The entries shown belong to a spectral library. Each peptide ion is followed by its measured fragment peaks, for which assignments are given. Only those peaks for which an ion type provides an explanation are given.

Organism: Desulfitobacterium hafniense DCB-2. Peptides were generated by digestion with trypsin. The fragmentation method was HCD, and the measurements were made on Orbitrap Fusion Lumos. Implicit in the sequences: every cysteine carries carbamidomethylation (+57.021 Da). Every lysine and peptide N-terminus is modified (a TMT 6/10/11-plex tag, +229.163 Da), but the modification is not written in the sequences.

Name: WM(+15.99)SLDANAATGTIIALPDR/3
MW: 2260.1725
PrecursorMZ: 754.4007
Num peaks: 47
141.067 91 internal TG-H2O
158.093 127 y1-NH3
159.077 143 internal TG
175.120 734 y1
186.088 218 internal AN
187.072 81 internal DA
212.104 81 internal ATG-H2O
213.088 105 internal PD
230.115 104 internal ATG
230.171 308 cleaved tag
257.126 84 internal ANA
273.121 114 y2-NH3
301.116 102 internal DAN
316.152 87 internal SLD
370.174 561 y3-NH3
387.201 579 y3
388.257 155 a1
416.252 194 b1
483.259 78 y4-NH3
499.290 90 b2-CH4SO
500.286 405 y4
563.288 357 b2
571.323 658 y5
586.322 123 b3-CH4SO
632.310 152 b3-H2O
650.321 539 b3
684.407 999 y6
699.407 100 b4-CH4SO
735.410 77 a4
763.405 364 b4
797.492 332 y7
814.434 513 b5-CH4SO
878.433 831 b5
885.473 250 b6-CH4SO
898.540 208 y8
937.551 95 y9-H2O
949.470 574 b6
955.561 532 y9
999.515 237 b7-CH4SO
1038.599 128 y10-H2O
1056.610 479 y10
1063.513 354 b7
1070.552 122 b8-CH4SO
1109.636 110 y11-H2O
1127.647 242 y11
1134.551 186 b8
1205.588 111 b9
Match confidence: secure

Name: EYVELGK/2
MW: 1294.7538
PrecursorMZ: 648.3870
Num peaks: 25
136.076 53 immonium Y
229.119 19 internal VE
230.171 999 cleaved tag
235.145 58 internal YV-CO
263.140 38 internal YV
331.219 305 a1
359.214 641 b1
376.278 170 y1
392.183 36 internal YVE
433.299 407 y2
494.284 212 a2
522.279 592 b2
546.384 359 y3
593.353 163 a3
621.348 356 b3
639.382 42 precursor-H2O²⁺
657.416 59 y4-H2O
675.427 356 y4
722.396 138 a4
750.391 713 b4
774.496 221 y5
835.480 53 a5
863.475 231 b5
920.497 109 b6
937.560 275 y6
Match confidence: secure

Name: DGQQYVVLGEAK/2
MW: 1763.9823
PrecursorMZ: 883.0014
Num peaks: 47
136.076 43 immonium Y
186.088 26 internal GQ
230.171 629 cleaved tag
235.145 30 internal YV-CO
263.140 35 internal YV
264.135 29 internal QY-CO
292.130 34 internal QY
314.147 40 internal GQQ
345.199 315 b1
374.225 53 a2
376.277 287 y1
391.199 53 internal QYV
402.220 182 b2
447.315 354 y2
477.211 29 internal GQQY
502.285 298 a3
530.280 487 b3
576.358 97 y3
630.344 327 a4
633.380 471 y4
658.339 827 b4
746.464 422 y5
793.408 472 a5
803.392 33 b5-H2O
804.376 61 b5-NH3
821.403 999 b5
845.533 329 y6
873.997 26 precursor-H2O²⁺
874.487 46 precursor-NH3²⁺
892.476 272 a6
902.461 31 b6-H2O
903.445 82 b6-NH3
920.471 841 b6
944.602 176 y7
991.545 78 a7
1002.514 57 b7-NH3
1019.540 518 b7
1104.629 30 a8
1107.666 139 y8
1132.625 169 b8
1189.646 89 b9
1218.699 35 y9-NH3
1235.725 45 y9
1290.694 27 a10
1318.690 86 b10
1389.726 28 b11
1420.806 45 y11
Match confidence: secure